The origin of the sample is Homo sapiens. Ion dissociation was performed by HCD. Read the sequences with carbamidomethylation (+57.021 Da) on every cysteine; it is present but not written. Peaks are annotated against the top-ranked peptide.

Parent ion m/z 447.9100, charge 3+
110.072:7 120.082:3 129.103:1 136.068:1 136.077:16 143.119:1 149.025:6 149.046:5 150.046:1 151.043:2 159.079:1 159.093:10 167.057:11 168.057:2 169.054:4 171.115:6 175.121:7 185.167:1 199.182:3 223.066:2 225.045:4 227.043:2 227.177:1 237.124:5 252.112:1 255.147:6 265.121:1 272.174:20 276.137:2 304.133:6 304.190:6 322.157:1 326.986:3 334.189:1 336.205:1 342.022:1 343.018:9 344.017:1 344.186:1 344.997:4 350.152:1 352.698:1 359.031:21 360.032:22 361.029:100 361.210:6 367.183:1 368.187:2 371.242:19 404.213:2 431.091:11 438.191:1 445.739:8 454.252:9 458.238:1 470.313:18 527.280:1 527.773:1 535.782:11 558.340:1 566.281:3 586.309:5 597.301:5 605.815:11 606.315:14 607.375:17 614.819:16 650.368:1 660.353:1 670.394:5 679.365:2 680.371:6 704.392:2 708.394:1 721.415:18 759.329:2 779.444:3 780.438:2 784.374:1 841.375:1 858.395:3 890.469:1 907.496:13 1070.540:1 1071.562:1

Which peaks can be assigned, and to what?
[(110.072, "imm H"), (136.077, "imm Y"), (143.119, "a2"), (159.079, "internal GT"), (159.093, "imm W"), (171.115, "b2"), (175.121, "y1"), (237.124, "internal TY-CO"), (252.112, "internal NH"), (255.147, "y2-NH3"), (265.121, "internal TY"), (272.174, "y2"), (304.190, "y5++"), (322.157, "internal YW-CO"), (336.205, "internal HVV"), (350.152, "internal YW"), (352.698, "y6-NH3++"), (361.210, "y6++"), (371.242, "y3"), (438.191, "internal WNH"), (445.739, "y7-NH3++"), (454.252, "y7++"), (470.313, "y4"), (535.782, "b9++"), (586.309, "y9++"), (605.815, "y10-H2O++"), (606.315, "y10-H2O++ M+1"), (607.375, "y5"), (614.819, "y10++"), (704.392, "y6-NH3"), (721.415, "y6"), (890.469, "y7-NH3"), (907.496, "y7"), (1070.540, "b9")]

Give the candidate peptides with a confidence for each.
#1 IGTYWNHVVPR - very strong, 99%

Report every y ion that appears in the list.
y1, y2, y3, y4, y5, y6, y7, y9 and y10.